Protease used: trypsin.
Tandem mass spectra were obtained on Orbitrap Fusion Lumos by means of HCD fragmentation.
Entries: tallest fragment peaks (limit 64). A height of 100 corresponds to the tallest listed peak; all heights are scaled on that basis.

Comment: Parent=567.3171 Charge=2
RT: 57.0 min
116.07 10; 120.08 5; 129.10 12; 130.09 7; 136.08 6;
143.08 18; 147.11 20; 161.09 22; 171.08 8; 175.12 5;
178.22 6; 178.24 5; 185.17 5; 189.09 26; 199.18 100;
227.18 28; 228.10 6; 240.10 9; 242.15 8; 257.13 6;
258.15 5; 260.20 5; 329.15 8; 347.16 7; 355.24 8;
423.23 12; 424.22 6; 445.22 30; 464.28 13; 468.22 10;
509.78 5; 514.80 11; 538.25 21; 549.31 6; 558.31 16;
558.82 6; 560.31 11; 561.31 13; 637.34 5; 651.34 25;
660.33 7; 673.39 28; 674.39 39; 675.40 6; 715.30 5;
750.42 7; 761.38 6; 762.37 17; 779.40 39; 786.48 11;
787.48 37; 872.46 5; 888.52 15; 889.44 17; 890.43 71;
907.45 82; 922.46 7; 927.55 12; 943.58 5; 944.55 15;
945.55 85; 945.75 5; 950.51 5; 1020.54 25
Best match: IIQQLDFEK
Certainty: 0.99
PTMs: none
Mass error: +6.0 ppm
Cleavages seen: 7 of 8
Measured neutral mass: 1132.620 Da
Order taken from the database: F7-E8
Ions assigned:
mz,ion
120.08,imm(F)
129.10,y1-H2O
130.09,y1-NH3
147.11,y1
199.18,a2
227.18,b2
242.15,int. IQ
257.13,int. QQ
258.15,y2-H2O
355.24,b3
423.23,y3
445.22,y7-H2O²⁺
538.25,y4
558.31,precursor-H2O²⁺
651.34,y5
761.38,y6-H2O
762.37,y6-NH3
779.40,y6
889.44,y7-H2O
890.43,y7-NH3
907.45,y7
1020.54,y8